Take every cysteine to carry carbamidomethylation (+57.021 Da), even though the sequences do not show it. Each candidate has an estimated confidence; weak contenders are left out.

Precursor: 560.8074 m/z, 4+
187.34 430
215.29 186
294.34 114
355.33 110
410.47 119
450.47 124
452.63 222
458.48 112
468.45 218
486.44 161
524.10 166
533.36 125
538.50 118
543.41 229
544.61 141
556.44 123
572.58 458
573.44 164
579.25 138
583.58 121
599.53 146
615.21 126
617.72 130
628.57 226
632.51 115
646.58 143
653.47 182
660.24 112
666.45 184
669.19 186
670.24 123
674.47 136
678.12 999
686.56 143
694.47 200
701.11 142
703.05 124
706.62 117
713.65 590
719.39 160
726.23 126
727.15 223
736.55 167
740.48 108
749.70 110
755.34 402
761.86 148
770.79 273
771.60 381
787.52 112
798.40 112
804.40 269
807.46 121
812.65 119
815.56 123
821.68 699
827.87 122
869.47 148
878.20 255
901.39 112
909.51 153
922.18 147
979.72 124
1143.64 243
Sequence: TIASLLTDAPNPHSKGVLMFK (almost certain, 99%)
From protein: Synaptopodin 2-like protein (SYNPO2L, A0A6J0TH30) | Stretches of unproven order: T1-I2, A3-L5, T7-D8, P10-N11, S14-K15, G16-V17, L18-M19, F20-K21
Peak labels: {"y2": 294.34, "y4": 538.50, "y6": 694.47, "y8": 909.51, "y9²⁺": 524.10, "y10": 1143.64, "y10²⁺": 572.58, "y12²⁺": 678.12, "y12³⁺": 452.63, "y13²⁺": 713.65, "y15²⁺": 821.68, "y16²⁺": 878.20, "b2": 215.29, "b5": 486.44, "b6": 599.53, "b8": 815.56, "b13²⁺": 666.45, "b4-H2O": 355.33, "b5-H2O": 468.45, "b14-H2O²⁺": 701.11, "a2": 187.34}

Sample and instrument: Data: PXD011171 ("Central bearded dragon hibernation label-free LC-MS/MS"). The material is from Pogona vitticeps. The protein sample was treated with trypsin for digestion. Instrument for these spectra: Orbitrap Fusion Lumos. Fragment tolerance: 0.5 m/z.